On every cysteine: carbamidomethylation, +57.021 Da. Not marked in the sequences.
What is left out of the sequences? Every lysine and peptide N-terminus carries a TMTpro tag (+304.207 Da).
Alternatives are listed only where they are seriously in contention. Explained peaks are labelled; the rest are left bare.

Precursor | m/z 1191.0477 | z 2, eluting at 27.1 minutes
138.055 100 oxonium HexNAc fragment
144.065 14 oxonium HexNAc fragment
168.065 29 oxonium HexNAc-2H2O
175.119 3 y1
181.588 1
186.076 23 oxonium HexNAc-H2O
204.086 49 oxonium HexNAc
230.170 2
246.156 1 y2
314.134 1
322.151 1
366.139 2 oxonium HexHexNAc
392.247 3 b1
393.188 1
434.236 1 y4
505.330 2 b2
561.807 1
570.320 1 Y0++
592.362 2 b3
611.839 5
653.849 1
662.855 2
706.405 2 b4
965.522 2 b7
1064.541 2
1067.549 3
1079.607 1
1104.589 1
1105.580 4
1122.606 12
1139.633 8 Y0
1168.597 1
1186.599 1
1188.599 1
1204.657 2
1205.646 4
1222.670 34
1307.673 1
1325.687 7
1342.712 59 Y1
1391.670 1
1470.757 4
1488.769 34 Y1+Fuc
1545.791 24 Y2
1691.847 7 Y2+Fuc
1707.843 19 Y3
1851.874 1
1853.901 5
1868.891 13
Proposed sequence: SLSN[Glycan:HexNAc3Hex3Fuc1]STAR, probability 0.90
Calculated mass: 2380.0812 Da
Mass error: -0.1 ppm
Explained intensity: 77%
Cleavages seen: 6 of 7
Protein match: Serpin H1 (Serpinh1, P19324)
Position in protein: 116-123
Protein's organism: Mus musculus

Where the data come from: The sample was obtained from Mus musculus. Recorded for this sample: material: chondrocytes; extract: total protein (unenriched); fraction: 06. Proteolysis was carried out with trypsin. The measurements were made on Orbitrap Fusion Lumos.